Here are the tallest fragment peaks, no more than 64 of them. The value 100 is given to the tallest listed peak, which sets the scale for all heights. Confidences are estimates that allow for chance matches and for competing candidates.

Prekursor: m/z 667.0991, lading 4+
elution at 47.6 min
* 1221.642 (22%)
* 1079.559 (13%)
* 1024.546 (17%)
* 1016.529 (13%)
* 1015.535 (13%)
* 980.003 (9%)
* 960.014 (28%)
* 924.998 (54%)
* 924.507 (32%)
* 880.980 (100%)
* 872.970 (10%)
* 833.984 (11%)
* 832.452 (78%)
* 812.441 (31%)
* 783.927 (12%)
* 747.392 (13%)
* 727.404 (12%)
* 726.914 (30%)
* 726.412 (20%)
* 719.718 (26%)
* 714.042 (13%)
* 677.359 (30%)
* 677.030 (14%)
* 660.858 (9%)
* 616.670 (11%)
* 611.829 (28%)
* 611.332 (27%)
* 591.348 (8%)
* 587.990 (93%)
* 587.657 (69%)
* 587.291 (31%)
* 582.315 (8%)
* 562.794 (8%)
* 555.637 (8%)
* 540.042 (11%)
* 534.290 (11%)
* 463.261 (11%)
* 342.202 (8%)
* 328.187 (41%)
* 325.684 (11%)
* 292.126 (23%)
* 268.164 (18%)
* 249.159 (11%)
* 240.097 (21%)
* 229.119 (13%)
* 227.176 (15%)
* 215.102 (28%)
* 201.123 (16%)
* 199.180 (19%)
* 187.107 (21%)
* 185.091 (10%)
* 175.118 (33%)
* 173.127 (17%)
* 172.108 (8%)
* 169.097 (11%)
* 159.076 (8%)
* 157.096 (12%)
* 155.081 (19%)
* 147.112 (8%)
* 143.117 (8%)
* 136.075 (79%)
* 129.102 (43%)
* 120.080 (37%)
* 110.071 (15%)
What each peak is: immonium Y = 136.075, internal SP-CO = 157.096, internal AS = 159.076, y1 = 175.118, internal SP = 185.091, a2 = 187.107, internal DL-CO = 201.123, b2 = 215.102, internal DL = 229.119, internal YQ = 292.126, b3 = 328.187, y7++ = 463.261, y4 = 587.291, y14+++ = 587.657, y14+++ 13C = 587.990, y15+++ = 616.670, y11++ = 726.412, y11++ 13C = 726.914, y12++ = 783.927, y6 = 812.441, y13++ = 832.452, y14++ = 880.980, y15++ = 924.507, y16++ = 960.014, y17-NH3++ = 1015.535, b19-H2O++ = 1079.559
Interpretation: VDLYQQASPPDALRWIPKPWER, probability 0.99
PTMs: none | Chemical formula: C124H185N33O33 | Error: -5.2 ppm | Observed mass: 2664.367 Da

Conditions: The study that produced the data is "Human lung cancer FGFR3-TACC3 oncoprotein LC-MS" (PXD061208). The origin of the sample is Homo sapiens. Conditions of this sample: strain: A549; material: cell lysate immunoprecipitate; genotype: FGFR3 overexpression; extract: anti-FLAG immunoprecipitation. The digestion used trypsin. Fragmentation: HCD; instrument: Orbitrap Exploris 480.